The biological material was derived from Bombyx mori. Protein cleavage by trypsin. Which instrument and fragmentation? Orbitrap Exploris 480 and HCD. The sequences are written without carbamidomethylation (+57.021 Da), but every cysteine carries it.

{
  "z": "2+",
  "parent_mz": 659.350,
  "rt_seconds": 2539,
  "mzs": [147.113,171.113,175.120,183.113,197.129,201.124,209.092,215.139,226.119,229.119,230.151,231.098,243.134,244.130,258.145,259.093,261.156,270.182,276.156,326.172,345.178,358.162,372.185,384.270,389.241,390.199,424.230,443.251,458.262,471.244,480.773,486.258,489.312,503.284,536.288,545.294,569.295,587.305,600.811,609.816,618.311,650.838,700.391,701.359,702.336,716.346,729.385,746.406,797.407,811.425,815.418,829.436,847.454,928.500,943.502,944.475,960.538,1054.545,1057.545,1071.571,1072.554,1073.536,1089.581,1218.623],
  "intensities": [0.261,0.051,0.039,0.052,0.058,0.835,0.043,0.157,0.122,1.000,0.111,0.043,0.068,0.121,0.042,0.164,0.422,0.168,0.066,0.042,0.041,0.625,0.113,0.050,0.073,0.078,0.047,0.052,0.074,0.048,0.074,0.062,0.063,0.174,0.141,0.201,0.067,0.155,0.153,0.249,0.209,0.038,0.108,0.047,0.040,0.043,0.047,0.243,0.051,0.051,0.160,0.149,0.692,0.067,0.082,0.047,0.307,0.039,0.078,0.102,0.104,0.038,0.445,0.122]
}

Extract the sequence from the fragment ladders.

Since the precursor at m/z 659.350 has charge 2+, its neutral mass is 1316.685 Da.

Starting from water plus a proton (19.018), the y series reads from the C-terminus:
y1 147.113: +128.095 = K
y2 261.156: +114.043 = N
y3 390.199: +129.043 = E
y4 503.284: +113.085 = L/I
y5 618.311: +115.027 = D
y6 746.406: +128.095 = K
y7 847.454: +101.048 = T
y8 960.538: +113.084 = L/I
y9 1089.581: +129.043 = E
y10 1218.623: +129.042 = E
From the last y ion to the whole peptide (MH+): 99.07 = V

b ladder from the N-terminus, baseline proton = 1.007:
b2 229.119: +228.112 = tentatively D + L/I, or E + V, or M + P, order unknown
b3 358.162: +129.043 = E
b4 471.244: +113.082 = L/I
b6 700.391: +229.147 = tentatively K + T, order unknown
b7 815.418: +115.027 = D
b8 928.500: +113.082 = L/I
b9 1057.545: +129.045 = E
From the last b ion up to MH+ less water: 242.14 = tentatively E + L/I, or K + N, order unknown

VEEITKDIENK, calculated mass 1316.682 Da, is the peptide that was matched. Note that the steps do not separate L from I.

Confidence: 99%
Fragment annotation: 229.119 -> b2, 201.124 -> a2, 847.454 -> y7, 358.162 -> b3, 1089.581 -> y9, 261.156 -> y2, 960.538 -> y8, 147.113 -> y1, 609.816 -> y10(2+), 746.406 -> y6, 618.311 -> y5, 545.294 -> y9(2+), 503.284 -> y4, 259.093 -> int. EE, 815.418 -> b7, 215.139 -> int. IT, 600.811 -> y10-18(2+), 829.436 -> y7-18, 536.288 -> y9-18(2+), 1218.623 -> y10, 244.130 -> y2-17, 372.185 -> y3-18, 230.151 -> int. TK, 700.391 -> b6, 1072.554 -> y9-17, 1071.571 -> y9-18, 390.199 -> y3, 1057.545 -> b9, 458.262 -> int. ITKD, 480.773 -> y8(2+), 243.134 -> int. EI, 928.500 -> b8, 486.258 -> y4-17, 197.129 -> int. IT-18, 443.251 -> a4, 797.407 -> b7-18, 471.244 -> b4, 424.230 -> y7(2+), 729.385 -> y6-17, 231.098 -> int. EE-28, 345.178 -> int. TKD, 650.838 -> parent-17(2+)